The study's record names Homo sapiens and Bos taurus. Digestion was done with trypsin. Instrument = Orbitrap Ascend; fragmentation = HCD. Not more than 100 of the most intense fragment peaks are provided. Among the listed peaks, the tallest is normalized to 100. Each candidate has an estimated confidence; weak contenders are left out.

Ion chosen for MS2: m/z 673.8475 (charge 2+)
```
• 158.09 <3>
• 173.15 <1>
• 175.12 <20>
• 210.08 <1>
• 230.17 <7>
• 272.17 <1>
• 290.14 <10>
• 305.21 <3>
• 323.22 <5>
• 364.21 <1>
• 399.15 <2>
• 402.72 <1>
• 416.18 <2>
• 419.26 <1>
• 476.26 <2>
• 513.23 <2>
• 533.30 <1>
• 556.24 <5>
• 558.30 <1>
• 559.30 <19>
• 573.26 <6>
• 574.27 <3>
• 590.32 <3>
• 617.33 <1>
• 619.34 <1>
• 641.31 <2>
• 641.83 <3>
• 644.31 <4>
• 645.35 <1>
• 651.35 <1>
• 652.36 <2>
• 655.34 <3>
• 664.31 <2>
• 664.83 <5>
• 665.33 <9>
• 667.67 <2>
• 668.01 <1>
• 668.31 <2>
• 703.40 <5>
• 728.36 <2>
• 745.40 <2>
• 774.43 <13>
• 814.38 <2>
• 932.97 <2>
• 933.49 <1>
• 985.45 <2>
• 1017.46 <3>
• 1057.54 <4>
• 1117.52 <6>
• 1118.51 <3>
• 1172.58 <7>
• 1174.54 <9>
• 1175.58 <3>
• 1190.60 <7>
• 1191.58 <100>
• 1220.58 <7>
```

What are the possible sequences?
(tmtpro)-GGNGLAPGEDR
How sure: 99%

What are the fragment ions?
175.12 = y1; 774.43 = b6; 290.14 = y2; 665.33 = prec-NH3 2+; 1172.58 = b10; 573.26 = y5; 664.83 = prec-H2O 2+; 556.24 = y5-NH3; 703.40 = b5; 644.31 = y6; 1057.54 = b9; 590.32 = b4; 305.21 = tag ion; 158.09 = y1-NH3; 985.45 = y10; 814.38 = y8; 399.15 = internal PGED; 533.30 = b3; 419.26 = b2